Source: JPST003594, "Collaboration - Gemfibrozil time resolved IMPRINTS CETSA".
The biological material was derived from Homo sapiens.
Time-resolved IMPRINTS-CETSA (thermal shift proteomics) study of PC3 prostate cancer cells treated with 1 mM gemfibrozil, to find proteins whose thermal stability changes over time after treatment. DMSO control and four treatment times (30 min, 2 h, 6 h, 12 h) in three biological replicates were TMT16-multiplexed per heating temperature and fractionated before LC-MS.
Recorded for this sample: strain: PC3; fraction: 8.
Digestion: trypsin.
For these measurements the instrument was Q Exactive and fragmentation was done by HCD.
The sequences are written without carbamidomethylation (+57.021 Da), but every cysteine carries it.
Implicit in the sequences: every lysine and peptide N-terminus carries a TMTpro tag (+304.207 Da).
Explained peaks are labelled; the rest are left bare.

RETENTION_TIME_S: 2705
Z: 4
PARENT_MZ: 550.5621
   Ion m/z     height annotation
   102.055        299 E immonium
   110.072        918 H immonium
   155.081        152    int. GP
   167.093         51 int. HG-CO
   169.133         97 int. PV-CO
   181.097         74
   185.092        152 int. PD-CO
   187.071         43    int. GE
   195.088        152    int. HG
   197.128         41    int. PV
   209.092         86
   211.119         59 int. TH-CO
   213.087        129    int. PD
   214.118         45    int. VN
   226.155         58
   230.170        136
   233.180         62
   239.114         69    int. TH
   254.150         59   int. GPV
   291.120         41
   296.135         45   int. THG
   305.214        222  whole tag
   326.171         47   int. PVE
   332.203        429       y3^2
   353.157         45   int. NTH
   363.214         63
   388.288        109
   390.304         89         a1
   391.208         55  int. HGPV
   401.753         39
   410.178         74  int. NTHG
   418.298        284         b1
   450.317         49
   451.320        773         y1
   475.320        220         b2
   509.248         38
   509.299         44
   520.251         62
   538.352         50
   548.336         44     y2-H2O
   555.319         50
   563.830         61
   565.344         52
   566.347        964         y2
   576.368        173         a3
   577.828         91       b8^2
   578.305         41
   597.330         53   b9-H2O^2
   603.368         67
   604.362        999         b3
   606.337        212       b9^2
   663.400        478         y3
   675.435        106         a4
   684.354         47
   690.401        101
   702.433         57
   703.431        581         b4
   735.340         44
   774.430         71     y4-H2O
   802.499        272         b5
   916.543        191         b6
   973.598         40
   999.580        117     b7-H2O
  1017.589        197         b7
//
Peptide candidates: {"LGEVVNTHGPVEPDK": "99%"}
Chemical formula: C85[13C]14H161N21[15N]4O30; Monoisotopic mass: 2198.2192 Da; Explained intensity: 86%; Bonds covered: 12 of 14; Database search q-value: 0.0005; From protein: Glycylpeptide N-tetradecanoyltransferase 1 (NMT1, P30419); Protein positions: 128-142; Order not fixed by the main ion series: P10-E12